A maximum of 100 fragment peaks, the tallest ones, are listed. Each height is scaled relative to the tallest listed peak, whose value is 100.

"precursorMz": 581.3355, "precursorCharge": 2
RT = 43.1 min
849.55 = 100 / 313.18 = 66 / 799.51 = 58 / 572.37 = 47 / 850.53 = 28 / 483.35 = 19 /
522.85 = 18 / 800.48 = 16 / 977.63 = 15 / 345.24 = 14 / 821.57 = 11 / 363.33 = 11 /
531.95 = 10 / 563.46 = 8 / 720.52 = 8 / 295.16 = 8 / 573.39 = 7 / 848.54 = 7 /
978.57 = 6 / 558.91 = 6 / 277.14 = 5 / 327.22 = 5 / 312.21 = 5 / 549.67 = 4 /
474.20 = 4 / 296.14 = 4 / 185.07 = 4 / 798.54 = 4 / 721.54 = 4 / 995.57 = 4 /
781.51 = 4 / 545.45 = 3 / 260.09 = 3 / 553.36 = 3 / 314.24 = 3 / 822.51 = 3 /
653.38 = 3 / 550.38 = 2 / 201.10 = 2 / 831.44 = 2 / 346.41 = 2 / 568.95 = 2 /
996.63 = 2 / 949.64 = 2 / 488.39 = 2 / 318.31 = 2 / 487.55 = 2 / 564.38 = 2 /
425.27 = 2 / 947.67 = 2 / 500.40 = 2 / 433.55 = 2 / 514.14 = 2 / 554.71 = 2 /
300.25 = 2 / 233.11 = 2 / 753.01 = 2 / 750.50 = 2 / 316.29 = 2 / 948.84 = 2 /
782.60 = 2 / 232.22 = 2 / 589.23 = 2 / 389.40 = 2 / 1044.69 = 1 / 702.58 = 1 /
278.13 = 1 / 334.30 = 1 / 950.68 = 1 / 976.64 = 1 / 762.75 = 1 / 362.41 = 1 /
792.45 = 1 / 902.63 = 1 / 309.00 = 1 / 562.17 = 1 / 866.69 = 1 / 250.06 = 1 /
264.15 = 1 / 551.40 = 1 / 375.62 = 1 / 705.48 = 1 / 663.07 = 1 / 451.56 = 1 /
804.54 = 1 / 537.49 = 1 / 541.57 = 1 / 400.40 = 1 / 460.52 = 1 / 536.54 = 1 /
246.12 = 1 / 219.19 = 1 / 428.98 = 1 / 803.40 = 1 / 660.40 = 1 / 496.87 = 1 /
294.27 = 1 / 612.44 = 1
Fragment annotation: 185.07 [y1 +R[Label:13C(6)15N(4)]], 313.18 [y2 +Q], 799.51 [y6], 483.35 [y7²⁺ +R[Label:13C(6)15N(4)]], 531.95 [y8²⁺ +P], 363.33 [b3 +VPR[Label:13C(6)15N(4)]], 720.52 [b6 +PIF], 849.55 [b7 +E], 977.63 [b8 +Q], 781.51 [y6-H2O], 947.67 [y7-H2O], 522.85 [y8-H2O²⁺], 345.24 [b3-H2O], 831.44 [b7-H2O], 545.45 [a5], 821.57 [a7], 949.64 [a8], 572.37 [prec-H2O²⁺], 721.54 [b6 iso1], 782.60 [y6-H2O iso1], 800.48 [y6 iso1], 850.53 [b7 iso1], 978.57 [b8 iso1]
Candidate peptides:
  VPR[Label:13C(6)15N(4)]PIFEQR[Label:13C(6)15N(4)] (confidence 99%)
Monoisotopic mass: 1160.6569 Da; Mass error: -0.4 ppm; Cleavages seen: 6 of 8; From protein: Trigger factor (tig, A6QHK9); Protein's organism: Staphylococcus aureus; Neutral mass: 1160.656 Da; Order not fixed by the main ion series: P4-F6

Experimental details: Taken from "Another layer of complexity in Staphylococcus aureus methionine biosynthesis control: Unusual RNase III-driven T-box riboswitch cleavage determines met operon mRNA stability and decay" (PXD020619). The specimen is from Staphylococcus aureus subsp. aureus str. Newman. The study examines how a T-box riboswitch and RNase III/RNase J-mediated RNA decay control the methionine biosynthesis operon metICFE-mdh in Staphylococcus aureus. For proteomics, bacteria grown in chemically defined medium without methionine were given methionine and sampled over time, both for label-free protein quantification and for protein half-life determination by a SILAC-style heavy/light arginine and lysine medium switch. Digestion protease: trypsin. Fragmentation method: CID. Fragment masses are of low resolution, good to about 0.5 m/z.